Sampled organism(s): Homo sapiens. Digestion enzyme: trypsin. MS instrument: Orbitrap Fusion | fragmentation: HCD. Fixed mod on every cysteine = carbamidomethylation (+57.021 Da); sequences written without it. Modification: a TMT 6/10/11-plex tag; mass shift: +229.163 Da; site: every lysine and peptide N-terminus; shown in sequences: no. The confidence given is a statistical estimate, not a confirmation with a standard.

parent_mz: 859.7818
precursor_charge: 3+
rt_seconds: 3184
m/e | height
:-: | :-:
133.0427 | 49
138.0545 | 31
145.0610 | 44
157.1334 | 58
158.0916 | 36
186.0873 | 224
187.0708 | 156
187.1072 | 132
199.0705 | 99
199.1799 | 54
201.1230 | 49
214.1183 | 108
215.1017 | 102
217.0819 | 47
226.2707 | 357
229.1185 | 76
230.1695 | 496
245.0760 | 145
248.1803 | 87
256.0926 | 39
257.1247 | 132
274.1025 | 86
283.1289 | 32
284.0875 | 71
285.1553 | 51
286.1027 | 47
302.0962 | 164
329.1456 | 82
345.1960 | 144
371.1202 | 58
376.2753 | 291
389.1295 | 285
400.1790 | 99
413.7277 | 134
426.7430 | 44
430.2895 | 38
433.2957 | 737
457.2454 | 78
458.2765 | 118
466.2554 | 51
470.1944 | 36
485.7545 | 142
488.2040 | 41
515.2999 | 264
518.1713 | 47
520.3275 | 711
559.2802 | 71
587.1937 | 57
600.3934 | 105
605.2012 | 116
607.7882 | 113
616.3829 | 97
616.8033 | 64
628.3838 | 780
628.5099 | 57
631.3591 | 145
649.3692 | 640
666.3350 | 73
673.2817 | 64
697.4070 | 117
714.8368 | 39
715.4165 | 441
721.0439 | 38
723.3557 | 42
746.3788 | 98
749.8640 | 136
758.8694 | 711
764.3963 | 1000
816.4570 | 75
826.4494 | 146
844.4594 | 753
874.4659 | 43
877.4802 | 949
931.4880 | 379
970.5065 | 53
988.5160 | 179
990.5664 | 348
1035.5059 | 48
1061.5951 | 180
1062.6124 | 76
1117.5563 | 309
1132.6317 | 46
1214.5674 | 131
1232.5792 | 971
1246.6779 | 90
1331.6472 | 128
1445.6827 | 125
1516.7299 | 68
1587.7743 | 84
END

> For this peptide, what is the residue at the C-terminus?
That is lysine (K).

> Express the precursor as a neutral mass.
Computed: 2576.324 Da. Method: (m/z − 1.00728) × 3.

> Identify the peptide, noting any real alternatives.
DLGLSESGEDVNAAILDESGK
Chance of being right: 0.99

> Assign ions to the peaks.
376.28  y1 +K
433.30  y2 +G
520.33  y3 +S
649.37  y4 +E
764.40  y5 +D
877.48  y6 +L
990.57  y7 +I
1061.60  y8 +A
1132.63  y9 +A
1246.68  y10 +N
345.20  b1 +D
458.28  b2 +L
515.30  b3 +G
628.38  b4 +L
715.42  b5 +S
844.46  b6 +E
931.49  b7 +S
988.52  b8 +G
1117.56  b9 +E
1232.58  b10 +D
1331.65  b11 +V
1445.68  b12 +N
1516.73  b13 +A
1587.77  b14 +A
631.36  y4-H2O
746.38  y5-H2O
697.41  b5-H2O
826.45  b6-H2O
970.51  b8-H2O
1214.57  b10-H2O
430.29  a2
600.39  a4
145.06  SG internal
158.09  NA-CO internal
186.09  NA internal
187.07  GE internal
187.11  DV-CO internal
199.07  SE-H2O internal
201.12  LS internal
214.12  VN internal
215.10  DV internal
217.08  SE internal
229.12  LD internal
245.08  ED internal
256.09  ESG-H2O internal
257.12  NAA internal
274.10  ESG internal
284.09  GED-H2O internal
285.16  VNA internal
302.10  GED internal
329.15  DVN internal
389.13  SGED internal
400.18  DVNA internal
230.17  whole tag

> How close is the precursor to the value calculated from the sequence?
The deviation from the calculated m/z of 859.7814 is +0.5 ppm.

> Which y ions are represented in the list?
y1, y2, y3, y4, y5, y6, y7, y8, y9 and y10.